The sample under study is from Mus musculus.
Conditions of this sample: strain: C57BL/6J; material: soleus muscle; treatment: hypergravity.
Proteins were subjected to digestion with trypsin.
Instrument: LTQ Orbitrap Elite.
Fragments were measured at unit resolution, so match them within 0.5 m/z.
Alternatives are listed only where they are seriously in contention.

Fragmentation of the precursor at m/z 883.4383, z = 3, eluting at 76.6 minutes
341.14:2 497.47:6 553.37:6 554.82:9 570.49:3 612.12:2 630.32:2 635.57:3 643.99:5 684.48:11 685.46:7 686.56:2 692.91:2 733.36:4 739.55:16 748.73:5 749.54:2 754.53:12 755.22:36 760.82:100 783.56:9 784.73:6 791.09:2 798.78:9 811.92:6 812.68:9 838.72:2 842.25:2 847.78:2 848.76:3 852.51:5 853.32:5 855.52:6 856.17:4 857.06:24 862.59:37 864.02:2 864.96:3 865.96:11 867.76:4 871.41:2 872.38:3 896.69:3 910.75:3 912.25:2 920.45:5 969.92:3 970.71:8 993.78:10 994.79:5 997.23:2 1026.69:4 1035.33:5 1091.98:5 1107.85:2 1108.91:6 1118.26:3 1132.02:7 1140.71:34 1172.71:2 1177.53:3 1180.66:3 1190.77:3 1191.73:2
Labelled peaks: {"y4": 553.37, "y5": 684.48, "y6": 783.56, "y7": 896.69, "y8": 993.78, "y9": 1107.85, "y15²⁺": 855.52, "b9": 1026.69, "y6 isotope": 784.73, "y8 isotope": 994.79}
Potential peptides:
1) C(cam)IIPN(-nh3)ETKSP(ox)GVMDNPLVMHQLR | tentative
2) C(cam)IIPN(-nh3)ETKSPGVM(ox)DNPLVMHQLR | speculative
These differ only in where the modification sits.
Neutral mass: 2647.293 Da